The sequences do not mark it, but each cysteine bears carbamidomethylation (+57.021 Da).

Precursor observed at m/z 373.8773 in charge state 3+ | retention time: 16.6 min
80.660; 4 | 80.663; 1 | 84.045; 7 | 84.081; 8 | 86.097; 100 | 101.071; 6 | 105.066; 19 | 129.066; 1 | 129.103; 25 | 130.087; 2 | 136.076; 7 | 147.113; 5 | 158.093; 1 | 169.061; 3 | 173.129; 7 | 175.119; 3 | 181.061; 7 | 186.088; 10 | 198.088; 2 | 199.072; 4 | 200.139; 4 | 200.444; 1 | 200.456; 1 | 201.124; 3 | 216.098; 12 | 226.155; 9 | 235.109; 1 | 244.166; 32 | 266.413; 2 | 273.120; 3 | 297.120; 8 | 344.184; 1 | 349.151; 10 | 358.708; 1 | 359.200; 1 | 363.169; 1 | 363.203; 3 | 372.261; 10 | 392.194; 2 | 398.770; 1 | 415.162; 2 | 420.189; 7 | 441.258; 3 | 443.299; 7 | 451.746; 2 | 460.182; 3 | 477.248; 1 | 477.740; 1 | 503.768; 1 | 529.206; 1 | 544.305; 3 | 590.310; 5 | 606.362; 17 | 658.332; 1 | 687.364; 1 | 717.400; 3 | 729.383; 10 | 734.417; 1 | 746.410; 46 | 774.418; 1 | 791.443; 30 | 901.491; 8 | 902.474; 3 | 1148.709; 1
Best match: ISQGQYAKPK
Chance of being right: 99%
Modified residues: none
Share of listed intensity explained: 70%
Bond coverage: 9 of 9
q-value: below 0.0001
Observed mass: 1118.610 Da
Stretches of unproven order: none
Fragment assignments:
147.11: y(1)
244.17: y(2)
372.26: y(3)
443.30: y(4)
606.36: y(5)
734.42: y(6)
791.44: y(7)
503.77: y(9)++
201.12: b(2)
129.10: y(1)-H2O
130.09: y(1)-NH3
226.16: y(2)-H2O
717.40: y(6)-NH3
359.20: y(6)-NH3++
774.42: y(7)-NH3
902.47: y(8)-NH3
173.13: a(2)
158.09: internal QG-CO
186.09: internal QG
198.09: internal SQ-H2O
200.14: internal AK
216.10: internal SQ
235.11: internal YA
273.12: internal SQG
349.15: internal GQY
363.17: internal QYA
363.20: internal YAK
420.19: internal GQYA
84.05: Imm-Q-NH3
84.08: Imm-K-NH3
86.10: Imm-L/I
101.07: Imm-Q
136.08: Imm-Y

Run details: Sample conditions: organism: Treponema phagedenis; material: cell pellet. Proteolysis: trypsin. Recorded on Q Exactive.